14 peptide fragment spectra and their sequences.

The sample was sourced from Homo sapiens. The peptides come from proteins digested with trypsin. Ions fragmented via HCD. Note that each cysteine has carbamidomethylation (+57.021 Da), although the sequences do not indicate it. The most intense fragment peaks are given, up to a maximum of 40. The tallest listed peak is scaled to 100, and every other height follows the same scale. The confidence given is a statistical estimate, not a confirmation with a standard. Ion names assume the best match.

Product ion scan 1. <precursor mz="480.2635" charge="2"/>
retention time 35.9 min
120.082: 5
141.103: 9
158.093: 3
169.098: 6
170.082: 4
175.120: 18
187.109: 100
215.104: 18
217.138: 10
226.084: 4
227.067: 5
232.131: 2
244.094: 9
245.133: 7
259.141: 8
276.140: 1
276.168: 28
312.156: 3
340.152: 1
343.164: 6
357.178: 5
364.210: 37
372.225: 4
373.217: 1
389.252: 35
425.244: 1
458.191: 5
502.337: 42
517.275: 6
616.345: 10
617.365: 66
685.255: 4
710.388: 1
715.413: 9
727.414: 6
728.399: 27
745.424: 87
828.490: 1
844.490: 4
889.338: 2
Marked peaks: 175.120 (y1 +R) | 276.168 (y2 +T) | 389.252 (y3 +I) | 502.337 (y4 +I) | 617.365 (y5 +D) | 745.424 (y6 +Q) | 373.217 (y6++) | 844.490 (y7 +V) | 215.104 (b2 +N[Deamidated]V) | 343.164 (b3 +Q) | 458.191 (b4 +D) | 158.093 (y1-NH3) | 259.141 (y2-NH3) | 372.225 (y3-NH3) | 727.414 (y6-H2O) | 728.399 (y6-NH3) | 364.210 (y6-H2O++) | 187.109 (a2) | 244.094 (internal QD) | 357.178 (internal QDI)
Top candidate: N[Deamidated]VQDIITR
Probability correct: 0.99

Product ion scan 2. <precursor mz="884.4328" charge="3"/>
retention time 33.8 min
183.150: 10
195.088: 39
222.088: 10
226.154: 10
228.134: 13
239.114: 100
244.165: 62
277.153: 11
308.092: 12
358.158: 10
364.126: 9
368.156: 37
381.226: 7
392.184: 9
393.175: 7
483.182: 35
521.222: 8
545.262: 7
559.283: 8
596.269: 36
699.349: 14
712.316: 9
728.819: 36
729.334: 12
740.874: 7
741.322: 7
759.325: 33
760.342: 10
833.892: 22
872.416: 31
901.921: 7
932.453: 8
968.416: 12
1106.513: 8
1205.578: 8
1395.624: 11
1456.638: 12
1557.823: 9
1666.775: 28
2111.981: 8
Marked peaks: 244.165 (y2 +PK) | 381.226 (y3 +H) | 699.349 (y6 +GNF) | 1456.638 (y12) | 728.819 (y12++) | 1666.775 (y14 +PI) | 833.892 (y14++) | 239.114 (b2 +TH) | 368.156 (b3 +E) | 483.182 (b4 +D) | 596.269 (b5 +L) | 759.325 (b6 +Y) | 872.416 (b7 +I) | 226.154 (y2-H2O) | 741.322 (b6-H2O) | 277.153 (internal LY) | 358.158 (internal EDL) | 392.184 (internal DLY) | 521.222 (internal EDLY)
Top candidate: THEDLYIIPIPNCDRN[Deamidated]GNFHPK
Probability correct: 0.85

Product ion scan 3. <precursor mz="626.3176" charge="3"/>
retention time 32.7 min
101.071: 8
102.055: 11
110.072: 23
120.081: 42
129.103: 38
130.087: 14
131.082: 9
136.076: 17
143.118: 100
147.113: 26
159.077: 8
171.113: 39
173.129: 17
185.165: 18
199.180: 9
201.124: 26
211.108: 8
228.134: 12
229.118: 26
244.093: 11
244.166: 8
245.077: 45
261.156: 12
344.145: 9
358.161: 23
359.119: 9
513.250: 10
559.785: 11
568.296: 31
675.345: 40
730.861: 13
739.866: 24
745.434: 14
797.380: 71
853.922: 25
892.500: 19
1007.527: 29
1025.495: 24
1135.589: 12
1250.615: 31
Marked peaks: 147.113 (y1 +K) | 261.156 (y2 +N) | 131.082 (y2++) | 745.434 (y6) | 892.500 (y7 +F) | 1007.527 (y8 +D) | 1135.589 (y9 +Q) | 568.296 (y9++) | 1250.615 (y10 +N[Deamidated]) | 675.345 (y11++ +V) | 739.866 (y12++ +E) | 797.380 (y13++ +D) | 853.922 (y14++ +I) | 171.113 (b2 +GL) | 129.103 (y1-H2O) | 130.087 (y1-NH3) | 559.785 (y9-NH3++) | 730.861 (y12-H2O++) | 143.118 (a2) | 201.124 (internal ID-CO) | 228.134 (internal IN) | 229.118 (internal ID) | 244.093 (internal N[Deamidated]Q) | 245.077 (internal DE) | 344.145 (internal DEV) | 358.161 (internal IDE) | 359.119 (internal N[Deamidated]QD) | 101.071 (imm Q) | 102.055 (imm E) | 120.081 (imm F)
Top candidate: GLIDEVN[Deamidated]QDFTNRINK
Probability correct: 0.99

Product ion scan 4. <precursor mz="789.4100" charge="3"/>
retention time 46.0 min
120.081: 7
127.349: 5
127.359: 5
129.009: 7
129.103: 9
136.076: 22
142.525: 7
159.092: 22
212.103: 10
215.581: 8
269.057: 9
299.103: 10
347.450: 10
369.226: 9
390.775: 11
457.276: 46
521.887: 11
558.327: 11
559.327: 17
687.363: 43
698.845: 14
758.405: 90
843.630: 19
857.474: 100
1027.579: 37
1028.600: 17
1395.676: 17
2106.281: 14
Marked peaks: 457.276 (y4) | 558.327 (y5 +T) | 687.363 (y6 +E) | 758.405 (y7 +A) | 857.474 (y8 +V) | 1027.579 (y10 +GI) | 1395.676 (b12) | 129.103 (y1-H2O) | 212.103 (internal PN) | 136.076 (imm Y) | 159.092 (imm W) | 559.327 (y5 isotope)
Top candidate: YKDGNQVWLYAGIVAETPNVK picked at isotope +1
Probability correct: 0.85

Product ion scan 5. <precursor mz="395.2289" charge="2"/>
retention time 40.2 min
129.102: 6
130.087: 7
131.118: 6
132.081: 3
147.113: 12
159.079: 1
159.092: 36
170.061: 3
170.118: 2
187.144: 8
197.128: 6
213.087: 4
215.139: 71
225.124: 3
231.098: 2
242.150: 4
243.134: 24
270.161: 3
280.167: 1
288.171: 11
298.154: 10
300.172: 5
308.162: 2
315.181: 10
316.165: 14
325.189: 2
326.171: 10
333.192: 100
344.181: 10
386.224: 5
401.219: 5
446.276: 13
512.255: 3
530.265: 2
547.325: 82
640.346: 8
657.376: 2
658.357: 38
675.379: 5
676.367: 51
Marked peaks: 147.113 (y1 +K) | 333.192 (y2 +W) | 446.276 (y3 +I) | 547.325 (y4 +T) | 676.367 (y5 +Q[Deamidated]) | 243.134 (b2 +LQ[Deamidated]) | 344.181 (b3 +T) | 129.102 (y1-H2O) | 130.087 (y1-NH3) | 315.181 (y2-H2O) | 316.165 (y2-NH3) | 658.357 (y5-H2O) | 225.124 (b2-H2O) | 326.171 (b3-H2O) | 215.139 (a2) | 386.224 (p-H2O++) | 213.087 (internal Q[Deamidated]T-H2O) | 231.098 (internal Q[Deamidated]T) | 300.172 (internal IW) | 401.219 (internal TIW) | 530.265 (internal Q[Deamidated]TIW) | 159.092 (imm W)
Top candidate: LQ[Deamidated]TIWK
Probability correct: 0.99

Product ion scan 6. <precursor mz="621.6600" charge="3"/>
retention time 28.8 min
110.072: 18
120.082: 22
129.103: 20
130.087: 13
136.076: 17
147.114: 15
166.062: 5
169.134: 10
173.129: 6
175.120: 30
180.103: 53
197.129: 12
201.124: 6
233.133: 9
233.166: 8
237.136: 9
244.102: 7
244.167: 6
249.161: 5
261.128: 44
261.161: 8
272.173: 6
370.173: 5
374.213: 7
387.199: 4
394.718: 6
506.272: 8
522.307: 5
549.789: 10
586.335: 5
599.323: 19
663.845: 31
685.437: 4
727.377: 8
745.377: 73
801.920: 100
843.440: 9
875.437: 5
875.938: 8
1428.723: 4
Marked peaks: 175.120 (y1 +R) | 387.199 (y3 +PD) | 727.377 (y7) | 261.128 (b2 +LM[Oxidation]) | 374.213 (b3 +I) | 370.173 (y3-NH3) | 197.129 (b2-CH4SO) | 233.133 (a2) | 136.076 (imm Y)
Top candidate: LM[Oxidation]IYEVSKRPSGVPDR
Probability correct: 0.90

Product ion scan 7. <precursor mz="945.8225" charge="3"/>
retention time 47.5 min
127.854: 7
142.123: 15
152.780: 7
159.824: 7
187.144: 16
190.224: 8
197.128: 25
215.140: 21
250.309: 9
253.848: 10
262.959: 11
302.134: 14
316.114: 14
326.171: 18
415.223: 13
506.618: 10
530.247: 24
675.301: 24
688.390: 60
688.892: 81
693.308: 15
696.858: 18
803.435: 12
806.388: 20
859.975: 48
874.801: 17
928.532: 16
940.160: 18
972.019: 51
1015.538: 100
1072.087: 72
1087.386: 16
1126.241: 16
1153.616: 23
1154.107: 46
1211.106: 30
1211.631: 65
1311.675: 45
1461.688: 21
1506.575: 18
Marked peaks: 928.532 (y8) | 688.390 (y12++) | 803.435 (y14++ +TE) | 859.975 (y15++ +L) | 972.019 (y17++ +SH) | 1015.538 (y18++ +S) | 1072.087 (y19++ +L) | 1153.616 (y20++ +Y) | 1211.106 (y21++ +D) | 215.140 (b2 +LT) | 415.223 (b4 +EA) | 530.247 (b5 +D) | 693.308 (b6 +Y) | 806.388 (b7 +L) | 197.128 (b2-H2O) | 326.171 (b3-H2O) | 675.301 (b6-H2O) | 187.144 (a2) | 940.160 (p-NH3+++) | 302.134 (internal TEA) | 316.114 (internal EAD) | 688.892 (y12++ isotope)
Top candidate: LTEADYLSSHLTEGPHRVVAHLYAR
Probability correct: 0.90

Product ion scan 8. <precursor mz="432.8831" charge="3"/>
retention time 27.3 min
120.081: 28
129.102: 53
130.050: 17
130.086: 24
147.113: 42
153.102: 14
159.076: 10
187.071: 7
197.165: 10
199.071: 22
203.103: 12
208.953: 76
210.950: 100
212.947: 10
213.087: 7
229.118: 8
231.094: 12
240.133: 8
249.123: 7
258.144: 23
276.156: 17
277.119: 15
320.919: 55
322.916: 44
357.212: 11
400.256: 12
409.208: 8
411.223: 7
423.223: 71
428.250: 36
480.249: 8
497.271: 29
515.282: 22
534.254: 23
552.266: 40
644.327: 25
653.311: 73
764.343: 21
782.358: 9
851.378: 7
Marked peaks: 147.113 (y1 +K) | 276.156 (y2 +E) | 423.223 (y3 +F) | 552.266 (y4 +E) | 653.311 (y5 +T) | 782.358 (y6 +Q[Deamidated]) | 357.212 (b3 +KID) | 428.250 (b4 +A) | 515.282 (b5 +S) | 258.144 (b5++) | 644.327 (b6 +Q[Deamidated]) | 129.102 (y1-H2O) | 130.086 (y1-NH3) | 534.254 (y4-H2O) | 764.343 (y6-H2O) | 851.378 (y7-H2O) | 411.223 (b4-NH3) | 497.271 (b5-H2O) | 400.256 (a4) | 159.076 (internal AS) | 187.071 (internal DA) | 229.118 (internal ID) | 249.123 (internal EF-CO) | 277.119 (internal EF) | 120.081 (imm F)
Top candidate: KIDASQ[Deamidated]TEFEK
Probability correct: 0.99

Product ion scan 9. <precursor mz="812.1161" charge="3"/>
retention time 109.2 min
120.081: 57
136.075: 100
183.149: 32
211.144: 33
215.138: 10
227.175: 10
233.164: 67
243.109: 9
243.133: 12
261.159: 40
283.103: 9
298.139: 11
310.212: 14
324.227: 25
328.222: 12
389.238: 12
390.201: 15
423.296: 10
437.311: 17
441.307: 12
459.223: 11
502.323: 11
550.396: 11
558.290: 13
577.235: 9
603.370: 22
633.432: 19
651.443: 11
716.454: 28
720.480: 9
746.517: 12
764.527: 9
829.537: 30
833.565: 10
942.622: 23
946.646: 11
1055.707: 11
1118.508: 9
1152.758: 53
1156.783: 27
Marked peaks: 389.238 (y3 +LEK) | 502.323 (y4 +L) | 603.370 (y5 +T) | 716.454 (y6 +L) | 829.537 (y7 +L) | 942.622 (y8 +L) | 1055.707 (y9 +L) | 1152.758 (y10 +P) | 261.159 (b2 +FL) | 390.201 (b3 +E) | 1118.508 (b10) | 459.223 (b4-H2O) | 558.290 (b5-H2O) | 233.164 (a2) | 183.149 (internal PL-CO) | 211.144 (internal PL) | 215.138 (internal LT) | 227.175 (internal LL) | 243.109 (internal NQ) | 243.133 (internal LE) | 310.212 (internal LLT-H2O) | 324.227 (internal PLL) | 328.222 (internal LLT) | 437.311 (internal PLLL) | 441.307 (internal LLLT) | 550.396 (internal PLLLL) | 651.443 (internal PLLLLT) | 120.081 (imm F) | 136.075 (imm Y)
Top candidate: FLESVEGNQNYPLLLLTLLEK picked at isotope +1
Probability correct: 0.90

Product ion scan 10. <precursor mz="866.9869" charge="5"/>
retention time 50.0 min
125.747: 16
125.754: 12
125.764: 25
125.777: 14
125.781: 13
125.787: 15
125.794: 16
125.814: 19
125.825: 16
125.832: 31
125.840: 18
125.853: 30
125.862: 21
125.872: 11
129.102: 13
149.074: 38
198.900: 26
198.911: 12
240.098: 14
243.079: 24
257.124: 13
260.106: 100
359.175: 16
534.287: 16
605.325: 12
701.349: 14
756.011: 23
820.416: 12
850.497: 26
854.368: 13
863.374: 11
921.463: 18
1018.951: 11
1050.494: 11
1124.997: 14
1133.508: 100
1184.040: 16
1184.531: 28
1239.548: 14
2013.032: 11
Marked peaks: 534.287 (y5) | 605.325 (y6 +A) | 820.416 (y8 +SQ) | 921.463 (y9 +T) | 1133.508 (y21++) | 756.011 (y21+++) | 1184.040 (y22++ +T) | 260.106 (b2 +MQ) | 359.175 (b3 +V) | 854.368 (b14++) | 129.102 (y1-H2O) | 1124.997 (y21-NH3++) | 1239.548 (y23-NH3++) | 243.079 (b2-NH3) | 863.374 (p-NH3^5) | 257.124 (internal QQ)
Top candidate: MQVDQEEPHVEEQQQQTPAENKAESEEMETSQAGSKDK picked at isotope +1
Probability correct: 0.90

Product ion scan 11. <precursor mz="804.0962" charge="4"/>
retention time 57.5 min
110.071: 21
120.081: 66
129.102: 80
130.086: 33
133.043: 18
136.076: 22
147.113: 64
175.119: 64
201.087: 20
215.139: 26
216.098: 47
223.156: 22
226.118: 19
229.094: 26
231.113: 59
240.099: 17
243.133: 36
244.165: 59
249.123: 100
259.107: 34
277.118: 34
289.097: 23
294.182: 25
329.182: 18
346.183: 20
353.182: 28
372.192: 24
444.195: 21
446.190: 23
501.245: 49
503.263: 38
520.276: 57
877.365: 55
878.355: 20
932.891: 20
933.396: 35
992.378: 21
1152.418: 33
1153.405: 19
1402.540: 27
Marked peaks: 175.119 (y1 +R) | 346.183 (y3 +NG) | 877.365 (y8) | 992.378 (y9 +D) | 1152.418 (y10 +C) | 1402.540 (y12 +HI) | 932.891 (y16++) | 277.118 (b2 +EF) | 259.107 (b2-H2O) | 372.192 (b3-H2O) | 249.123 (a2) | 110.071 (imm H) | 120.081 (imm F) | 133.043 (imm C(cam)) | 933.396 (y16++ isotope)
Top candidate: EFLENNAELCQPDHIHICDGSEEENGR picked at isotope +1
Probability correct: 0.85

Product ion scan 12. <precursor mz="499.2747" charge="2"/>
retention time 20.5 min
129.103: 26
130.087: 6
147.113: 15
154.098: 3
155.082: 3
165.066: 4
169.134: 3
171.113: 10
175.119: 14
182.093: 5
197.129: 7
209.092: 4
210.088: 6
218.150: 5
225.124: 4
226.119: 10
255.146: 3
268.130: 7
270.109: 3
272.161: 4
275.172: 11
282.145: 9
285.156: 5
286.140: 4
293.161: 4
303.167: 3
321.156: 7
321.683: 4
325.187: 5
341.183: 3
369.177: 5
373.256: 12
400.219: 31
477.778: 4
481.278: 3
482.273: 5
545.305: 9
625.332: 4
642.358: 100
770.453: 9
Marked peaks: 175.119 (y1 +R) | 373.256 (y3 +VV) | 545.305 (y5 +GD) | 642.358 (y6 +P) | 321.683 (y6++) | 770.453 (y7 +K) | 625.332 (y6-NH3) | 210.088 (b2-H2O) | 155.082 (internal PG) | 270.109 (internal PGD) | 369.177 (internal PGDV)
Top candidate: [Acetyl]-ANKPGDVVR
Probability correct: 0.99

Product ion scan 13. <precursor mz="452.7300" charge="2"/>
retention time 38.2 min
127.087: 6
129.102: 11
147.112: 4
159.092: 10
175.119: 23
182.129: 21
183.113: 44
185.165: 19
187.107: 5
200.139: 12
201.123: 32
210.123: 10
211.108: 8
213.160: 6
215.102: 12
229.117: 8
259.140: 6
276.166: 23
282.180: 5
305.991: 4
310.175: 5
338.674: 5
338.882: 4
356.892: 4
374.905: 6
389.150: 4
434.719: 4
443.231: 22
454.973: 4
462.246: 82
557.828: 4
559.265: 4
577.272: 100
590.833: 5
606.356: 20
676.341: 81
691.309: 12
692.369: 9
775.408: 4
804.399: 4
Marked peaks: 175.119 (y1 +R) | 276.166 (y2 +T) | 462.246 (y3 +W) | 577.272 (y4 +D) | 676.341 (y5 +V) | 338.674 (y5++) | 775.408 (y6 +V) | 229.117 (b2 +Q[Deamidated]V) | 259.140 (y2-NH3) | 559.265 (y4-H2O) | 211.108 (b2-H2O) | 310.175 (b3-H2O) | 201.123 (a2) | 187.107 (internal VD-CO) | 215.102 (internal VD) | 159.092 (imm W)
Top candidate: Q[Deamidated]VVDWTR
Probability correct: 0.99

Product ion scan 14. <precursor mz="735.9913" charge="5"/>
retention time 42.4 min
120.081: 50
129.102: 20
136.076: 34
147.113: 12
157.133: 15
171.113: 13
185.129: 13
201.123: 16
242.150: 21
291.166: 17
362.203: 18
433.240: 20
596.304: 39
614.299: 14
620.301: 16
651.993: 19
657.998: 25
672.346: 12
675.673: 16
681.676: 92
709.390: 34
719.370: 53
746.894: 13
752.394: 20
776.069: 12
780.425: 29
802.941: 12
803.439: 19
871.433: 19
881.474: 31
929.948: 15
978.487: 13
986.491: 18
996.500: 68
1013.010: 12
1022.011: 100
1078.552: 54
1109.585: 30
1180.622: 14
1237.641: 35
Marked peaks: 147.113 (y1 +K) | 291.166 (y3 +GS) | 362.203 (y4 +A) | 433.240 (y5 +A) | 596.304 (y6 +Y) | 709.390 (y7 +L) | 780.425 (y8 +A) | 881.474 (y9 +T) | 996.500 (y10 +D) | 1109.585 (y11 +L) | 1180.622 (y12 +A) | 1237.641 (y13 +G) | 929.948 (b16++) | 620.301 (b16+++) | 986.491 (b17++ +L) | 657.998 (b17+++) | 1022.011 (b18++ +A) | 681.676 (b18+++) | 1078.552 (b19++ +L) | 719.370 (b19+++) | 752.394 (b20+++ +V) | 776.069 (b21+++ +A) | 129.102 (y1-H2O) | 978.487 (y10-H2O) | 1013.010 (b18-H2O++) | 157.133 (internal LA-CO) | 171.113 (internal VA) | 185.129 (internal LA) | 201.123 (internal SL) | 242.150 (internal ALG) | 136.076 (imm Y)
Top candidate: QYRN[Deamidated]GESVKLHLETDSLALVALGALDTALYAAGSK
Probability correct: 0.85
Competing matches: Q[Deamidated]YRNGESVKLHLETDSLALVALGALDTALYAAGSK (confidence 0.10)